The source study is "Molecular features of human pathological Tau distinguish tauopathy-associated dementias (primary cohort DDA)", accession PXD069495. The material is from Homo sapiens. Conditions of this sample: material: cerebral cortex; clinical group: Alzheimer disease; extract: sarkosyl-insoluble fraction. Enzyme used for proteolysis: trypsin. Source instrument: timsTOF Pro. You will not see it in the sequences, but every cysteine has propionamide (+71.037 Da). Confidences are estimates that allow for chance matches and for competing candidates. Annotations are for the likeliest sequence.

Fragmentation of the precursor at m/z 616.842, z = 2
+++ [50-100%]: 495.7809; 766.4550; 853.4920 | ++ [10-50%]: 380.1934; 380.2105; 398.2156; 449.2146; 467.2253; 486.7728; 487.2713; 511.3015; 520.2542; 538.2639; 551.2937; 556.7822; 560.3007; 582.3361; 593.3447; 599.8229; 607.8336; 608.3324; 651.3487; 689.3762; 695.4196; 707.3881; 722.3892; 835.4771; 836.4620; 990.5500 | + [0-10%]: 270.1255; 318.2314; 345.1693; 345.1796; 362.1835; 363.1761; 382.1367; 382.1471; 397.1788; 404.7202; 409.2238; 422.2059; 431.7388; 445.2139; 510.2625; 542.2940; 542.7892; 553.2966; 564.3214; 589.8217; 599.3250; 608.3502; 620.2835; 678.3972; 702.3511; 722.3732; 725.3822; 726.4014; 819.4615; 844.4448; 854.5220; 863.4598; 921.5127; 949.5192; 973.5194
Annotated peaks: 853.4920 y8, 495.7809 y9++, 766.4550 y7, 487.2713 y9-NH3++, 538.2639 b5, 380.1934 b3, 695.4196 y6, 651.3487 b6, 835.4771 b8, 990.5500 y9, 520.2542 b5-H2O, 582.3361 y5, 836.4620 y8-NH3, 398.2156 y3, 551.2937 y10-H2O++, 608.3324 parent-NH3++, 486.7728 y9-H2O++, 607.8336 parent-H2O++, 449.2146 b4-H2O, 560.3007 y10++, 511.3015 y4, 722.3892 b7, 467.2253 b4, 409.2238 internal HSAL, 921.5127 a9, 678.3972 y6-NH3, 973.5194 y9-NH3, 362.1835 b3-H2O, 949.5192 b9
Candidates, best first:
- LEHSALAINHK - 99%
PTMs: none
Theoretical neutral mass: 1231.6673 Da
Neutral mass: 1231.669 Da
Peptide ends: one end was not made by the enzyme